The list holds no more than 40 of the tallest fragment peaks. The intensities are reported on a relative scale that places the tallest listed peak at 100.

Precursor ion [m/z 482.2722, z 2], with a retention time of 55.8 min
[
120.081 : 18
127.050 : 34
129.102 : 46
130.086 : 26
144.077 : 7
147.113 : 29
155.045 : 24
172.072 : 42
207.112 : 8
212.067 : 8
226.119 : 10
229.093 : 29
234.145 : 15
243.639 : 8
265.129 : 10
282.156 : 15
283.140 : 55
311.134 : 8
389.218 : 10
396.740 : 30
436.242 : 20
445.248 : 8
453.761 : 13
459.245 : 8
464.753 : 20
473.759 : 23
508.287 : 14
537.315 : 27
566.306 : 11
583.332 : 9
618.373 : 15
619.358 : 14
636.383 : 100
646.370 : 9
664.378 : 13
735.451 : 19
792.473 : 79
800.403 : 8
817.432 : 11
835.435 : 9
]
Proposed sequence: GNGVVRFSK
Probability correct: 0.99
Runners-up: none
Chemical formula: C42H70N14O12 | Matched intensity: 72% | Cleavages seen: 8 of 8 | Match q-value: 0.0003 | Protein match: Large ribosomal subunit protein eL6 (LOC113503104, A0A7E5WJ27) | Residues: 34-42 | Stretches of unproven order: none
Peaks accounted for:
mz,ion
636.383,y5+
792.473,y7+
129.102,y1-H2O+
172.072,b2+
396.740,y7++
147.113,y1+
229.093,b3+
537.315,y4+
130.086,y1-NH3+
155.045,b2-NH3+
473.759,precursor-NH3++
735.451,y6+
120.081,F immonium
234.145,y2+
618.373,y5-H2O+
619.358,y5-NH3+
453.761,y8++
817.432,b8+
566.306,b6-NH3+
583.332,b6+
311.134,b4-NH3+
212.067,b3-NH3+
800.403,b8-NH3+
445.248,y8-NH3++
144.077,a2+

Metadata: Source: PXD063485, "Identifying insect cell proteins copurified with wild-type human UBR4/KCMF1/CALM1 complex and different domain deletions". The sample was taken from Trichoplusia ni. Sample conditions: strain: High Five cells; material: purified recombinant human UBR4/KCMF1/CALM1 complex with copurified insect proteins; extract: HisTrap affinity and size-exclusion purification. Proteins were subjected to digestion with trypsin. Spectra from Orbitrap Exploris 480, fragmentation method HCD.